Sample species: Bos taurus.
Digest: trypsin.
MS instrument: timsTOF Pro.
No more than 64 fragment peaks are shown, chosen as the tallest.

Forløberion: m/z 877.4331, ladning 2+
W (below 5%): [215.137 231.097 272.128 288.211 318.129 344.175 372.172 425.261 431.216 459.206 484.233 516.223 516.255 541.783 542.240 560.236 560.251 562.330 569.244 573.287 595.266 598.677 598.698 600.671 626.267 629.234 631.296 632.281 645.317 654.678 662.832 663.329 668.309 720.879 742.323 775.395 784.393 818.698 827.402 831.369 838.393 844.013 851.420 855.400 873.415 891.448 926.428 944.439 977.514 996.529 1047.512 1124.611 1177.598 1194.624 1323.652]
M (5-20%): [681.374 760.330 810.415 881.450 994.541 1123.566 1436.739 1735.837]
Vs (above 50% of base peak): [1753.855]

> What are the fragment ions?
* 1753.855 = parent
* 881.450 = y7
* 810.415 = y6
* 760.330 = b7
* 681.374 = y5
* 1436.739 = y12
* 1123.566 = y9
* 994.541 = y8
* 1194.624 = y10
* 560.251 = b5
* 631.296 = b6
* 855.400 = b8-H2O
* 926.428 = b9-H2O
* 873.415 = b8
* 431.216 = b4
* 944.439 = b9
* 542.240 = b5-H2O
* 459.206 = int. SELE
* 425.261 = y3
* 742.323 = b7-H2O
* 1177.598 = y10-NH3
* 318.129 = b3
* 372.172 = int. ELE
* 1323.652 = y11
* 977.514 = y8-NH3

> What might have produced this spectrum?
TSELEAELAEQQHLR
Certainty: very strong
Other possibilities: nothing close

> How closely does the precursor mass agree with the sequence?
The calculated m/z comes out at 877.4394, for an error of -7.2 ppm.

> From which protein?
Huntingtin-interacting protein 1 (HIP1, F1MWF0), residues 410 to 424.

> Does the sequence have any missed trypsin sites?
No missed cleavages.

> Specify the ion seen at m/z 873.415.
That's b8 at m/z 873.415, in other words the first 8 residues (TSELEAEL), charge 1+.